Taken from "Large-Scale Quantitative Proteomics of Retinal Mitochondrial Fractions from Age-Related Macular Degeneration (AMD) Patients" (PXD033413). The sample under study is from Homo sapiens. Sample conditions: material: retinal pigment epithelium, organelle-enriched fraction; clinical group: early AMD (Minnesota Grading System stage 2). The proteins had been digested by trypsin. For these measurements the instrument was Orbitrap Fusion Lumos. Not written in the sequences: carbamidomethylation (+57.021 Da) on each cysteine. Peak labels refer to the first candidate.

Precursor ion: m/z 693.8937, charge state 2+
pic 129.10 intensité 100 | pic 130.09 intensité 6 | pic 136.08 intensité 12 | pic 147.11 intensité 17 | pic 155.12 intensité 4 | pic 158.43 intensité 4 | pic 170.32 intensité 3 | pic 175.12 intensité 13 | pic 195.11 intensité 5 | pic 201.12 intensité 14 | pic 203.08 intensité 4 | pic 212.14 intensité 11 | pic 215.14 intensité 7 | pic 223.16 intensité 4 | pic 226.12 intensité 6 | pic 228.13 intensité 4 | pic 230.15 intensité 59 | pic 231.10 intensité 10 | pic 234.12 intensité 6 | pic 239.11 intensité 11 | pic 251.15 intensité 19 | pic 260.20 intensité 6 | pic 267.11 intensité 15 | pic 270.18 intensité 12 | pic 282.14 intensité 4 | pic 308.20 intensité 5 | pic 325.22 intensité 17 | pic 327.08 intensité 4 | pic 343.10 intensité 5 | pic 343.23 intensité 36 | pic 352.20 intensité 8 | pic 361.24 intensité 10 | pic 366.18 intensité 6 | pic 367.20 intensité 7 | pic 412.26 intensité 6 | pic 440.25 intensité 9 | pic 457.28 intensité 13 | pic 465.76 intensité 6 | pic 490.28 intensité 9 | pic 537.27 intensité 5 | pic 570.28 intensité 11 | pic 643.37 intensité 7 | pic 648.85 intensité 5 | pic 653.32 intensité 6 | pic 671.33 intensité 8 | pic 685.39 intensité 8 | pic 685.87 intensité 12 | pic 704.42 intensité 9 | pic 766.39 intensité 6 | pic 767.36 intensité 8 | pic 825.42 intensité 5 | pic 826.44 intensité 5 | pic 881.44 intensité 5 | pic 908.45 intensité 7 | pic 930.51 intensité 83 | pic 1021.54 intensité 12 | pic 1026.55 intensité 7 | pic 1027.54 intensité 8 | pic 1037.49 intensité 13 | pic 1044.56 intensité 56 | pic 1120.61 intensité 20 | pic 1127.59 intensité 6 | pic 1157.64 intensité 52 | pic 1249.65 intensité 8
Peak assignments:
y1 147.11
y2 260.20
y3 361.24
y4 490.28
y6 704.42
y8 930.51
y8++ 465.76
y9 1044.56
y10 1157.64
y11++ 643.37
b2 230.15
b3 343.23
b4 457.28
b9 1026.55
b10 1127.59
y1-H2O 129.10
y1-NH3 130.09
b2-H2O 212.14
b3-H2O 325.22
b4-NH3 440.25
precursor-NH3++ 685.39
int(TL) 215.14
int(IN) 228.13
int(ET) 231.10
int(PETLE) 570.28
int(PETLET) 671.33
Proposed sequence: TKINPETLETIK (near certain, 99%)
Molecular formula: C61H107N15O21 | Share of listed intensity explained: 65% | Backbone bonds with an ion: 9 of 11 | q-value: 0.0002 | Protein match: Retinoid isomerohydrolase (RPE65, Q16518) | Protein's organism: Homo sapiens | Measured neutral mass: 1385.773 Da | Residues whose order the peaks leave open: P5-E6, T7-L8